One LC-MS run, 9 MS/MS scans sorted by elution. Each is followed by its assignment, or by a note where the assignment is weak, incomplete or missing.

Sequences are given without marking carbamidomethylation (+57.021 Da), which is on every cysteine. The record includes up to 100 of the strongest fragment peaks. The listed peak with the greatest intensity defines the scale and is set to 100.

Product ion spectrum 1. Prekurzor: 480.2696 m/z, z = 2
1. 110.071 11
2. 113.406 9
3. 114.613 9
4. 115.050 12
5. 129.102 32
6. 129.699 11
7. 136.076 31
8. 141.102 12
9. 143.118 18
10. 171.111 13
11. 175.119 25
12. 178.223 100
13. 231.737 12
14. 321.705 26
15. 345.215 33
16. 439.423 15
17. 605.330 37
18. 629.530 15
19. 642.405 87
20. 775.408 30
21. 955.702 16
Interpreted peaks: none
Likeliest peptide: unidentified
Observed mass: 958.525 Da

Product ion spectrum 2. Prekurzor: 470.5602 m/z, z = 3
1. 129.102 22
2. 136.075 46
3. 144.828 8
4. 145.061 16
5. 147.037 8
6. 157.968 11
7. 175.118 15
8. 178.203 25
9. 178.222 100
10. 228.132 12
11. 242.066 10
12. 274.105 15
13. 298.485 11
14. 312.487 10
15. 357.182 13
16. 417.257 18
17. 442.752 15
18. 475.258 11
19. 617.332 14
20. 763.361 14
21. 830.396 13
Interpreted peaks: {"136.075": "imm Y", "145.061": "b2", "175.118": "y1", "274.105": "b3", "417.257": "y2"}
Likeliest peptide: SGELAQEYDK[GG]R, possible
Observed mass: 1408.659 Da

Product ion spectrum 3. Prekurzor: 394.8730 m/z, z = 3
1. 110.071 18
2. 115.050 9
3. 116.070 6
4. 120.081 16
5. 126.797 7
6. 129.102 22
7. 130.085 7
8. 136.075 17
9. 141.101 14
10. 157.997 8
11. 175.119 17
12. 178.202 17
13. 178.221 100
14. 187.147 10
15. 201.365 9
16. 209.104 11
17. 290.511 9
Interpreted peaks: none
Likeliest peptide: unknown
Observed mass: 1181.597 Da

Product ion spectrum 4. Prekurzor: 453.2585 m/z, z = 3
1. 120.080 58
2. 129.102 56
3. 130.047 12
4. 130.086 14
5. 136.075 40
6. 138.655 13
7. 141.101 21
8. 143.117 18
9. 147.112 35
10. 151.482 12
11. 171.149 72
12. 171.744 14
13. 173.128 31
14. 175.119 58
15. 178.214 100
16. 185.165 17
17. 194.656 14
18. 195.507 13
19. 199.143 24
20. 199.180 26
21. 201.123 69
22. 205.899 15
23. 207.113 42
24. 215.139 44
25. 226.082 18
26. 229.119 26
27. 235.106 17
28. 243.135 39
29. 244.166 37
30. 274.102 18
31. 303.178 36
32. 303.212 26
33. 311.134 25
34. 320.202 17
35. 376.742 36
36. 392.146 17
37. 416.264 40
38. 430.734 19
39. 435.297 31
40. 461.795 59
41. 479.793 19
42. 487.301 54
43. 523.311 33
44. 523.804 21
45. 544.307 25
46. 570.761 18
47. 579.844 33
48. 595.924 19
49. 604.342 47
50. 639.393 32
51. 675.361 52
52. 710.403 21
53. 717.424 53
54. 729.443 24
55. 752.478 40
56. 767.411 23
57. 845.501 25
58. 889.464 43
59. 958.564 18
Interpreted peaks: {"175.119": "y1", "215.139": "a2", "243.135": "b2", "303.178": "y2", "416.264": "y3", "487.301": "y4", "729.443": "y5", "889.464": "y6"}
Likeliest peptide: LEILCK[GG]ALQR, confident
Elemental formula: C58H104N18O17S
Calculated monoisotopic mass: 1356.7548 Da
Observed mass: 1356.754 Da
Residues whose order the peaks leave open: L1-E2

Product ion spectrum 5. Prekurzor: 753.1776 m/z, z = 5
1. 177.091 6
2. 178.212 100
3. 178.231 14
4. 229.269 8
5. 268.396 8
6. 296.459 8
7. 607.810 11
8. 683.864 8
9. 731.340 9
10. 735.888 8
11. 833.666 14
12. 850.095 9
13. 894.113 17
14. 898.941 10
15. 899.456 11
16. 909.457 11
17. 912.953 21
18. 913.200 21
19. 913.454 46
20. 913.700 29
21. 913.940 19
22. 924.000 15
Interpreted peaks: none
Likeliest peptide: no confident match
Observed mass: 3760.852 Da

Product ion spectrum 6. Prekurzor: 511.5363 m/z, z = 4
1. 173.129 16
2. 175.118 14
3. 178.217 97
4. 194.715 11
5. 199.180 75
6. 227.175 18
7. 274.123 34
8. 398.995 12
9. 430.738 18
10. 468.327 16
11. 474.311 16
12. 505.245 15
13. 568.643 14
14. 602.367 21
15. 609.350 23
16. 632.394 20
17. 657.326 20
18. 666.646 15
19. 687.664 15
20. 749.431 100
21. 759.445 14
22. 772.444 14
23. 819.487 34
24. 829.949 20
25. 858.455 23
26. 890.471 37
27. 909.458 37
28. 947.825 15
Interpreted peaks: {"199.180": "a2", "227.175": "b2", "632.394": "y6", "772.444": "y13^2", "829.949": "y14^2", "858.455": "y15^2"}
Likeliest peptide: LITGDFK[GG]QGHSIVVSSLK, probable
Elemental formula: C91H151N25O28
Calculated monoisotopic mass: 2042.1160 Da
Observed mass: 2042.116 Da
Residues whose order the peaks leave open: F6-I12, V13-K18

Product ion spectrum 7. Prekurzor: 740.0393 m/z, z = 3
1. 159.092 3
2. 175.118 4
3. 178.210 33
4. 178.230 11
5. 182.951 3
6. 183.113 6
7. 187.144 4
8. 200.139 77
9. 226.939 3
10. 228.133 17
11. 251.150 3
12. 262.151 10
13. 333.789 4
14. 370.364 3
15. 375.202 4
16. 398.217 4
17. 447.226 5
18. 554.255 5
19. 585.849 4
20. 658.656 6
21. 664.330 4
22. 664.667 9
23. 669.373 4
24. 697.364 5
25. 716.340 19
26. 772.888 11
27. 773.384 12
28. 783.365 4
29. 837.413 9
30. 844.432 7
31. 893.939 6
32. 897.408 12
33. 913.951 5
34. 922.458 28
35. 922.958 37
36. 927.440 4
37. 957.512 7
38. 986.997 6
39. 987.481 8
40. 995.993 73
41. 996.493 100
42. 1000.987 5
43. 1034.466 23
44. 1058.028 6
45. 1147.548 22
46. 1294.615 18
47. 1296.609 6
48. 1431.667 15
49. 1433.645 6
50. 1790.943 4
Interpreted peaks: {"175.118": "y1", "375.202": "y3", "844.432": "y15^2", "913.951": "b17-NH3^2", "922.458": "b17^2", "922.958": "b17^2 13C", "986.997": "b18^2"}
Likeliest peptide: MATARTFGPEREAEPAKEAR, possible
Observed mass: 2217.096 Da

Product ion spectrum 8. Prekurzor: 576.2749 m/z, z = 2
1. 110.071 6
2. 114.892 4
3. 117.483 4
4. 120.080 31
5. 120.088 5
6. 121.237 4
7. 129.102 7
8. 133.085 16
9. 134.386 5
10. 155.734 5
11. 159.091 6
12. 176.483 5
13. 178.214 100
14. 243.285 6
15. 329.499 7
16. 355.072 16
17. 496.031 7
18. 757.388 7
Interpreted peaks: none
Likeliest peptide: no reliable match
Observed mass: 1150.535 Da

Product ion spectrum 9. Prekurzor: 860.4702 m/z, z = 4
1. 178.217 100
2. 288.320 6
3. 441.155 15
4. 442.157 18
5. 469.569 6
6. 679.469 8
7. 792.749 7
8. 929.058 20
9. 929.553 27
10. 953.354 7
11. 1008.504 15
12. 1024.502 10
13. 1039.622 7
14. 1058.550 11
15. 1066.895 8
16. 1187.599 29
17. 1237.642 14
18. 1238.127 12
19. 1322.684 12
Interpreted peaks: {"929.553": "y10", "1008.504": "y19^2", "1187.599": "y23^2"}
Likeliest peptide: GALGSIALLGLVGTTVCSAFQHLGWVKSGLGSGPK, possible
Observed mass: 3437.852 Da

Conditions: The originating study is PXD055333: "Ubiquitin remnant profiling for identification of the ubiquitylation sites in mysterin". The analysed material came from Homo sapiens. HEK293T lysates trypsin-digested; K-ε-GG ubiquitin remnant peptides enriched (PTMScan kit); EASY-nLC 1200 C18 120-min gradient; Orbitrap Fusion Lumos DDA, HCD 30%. Digestion was done with trypsin. Instrument = Orbitrap Fusion Lumos; fragmentation = HCD.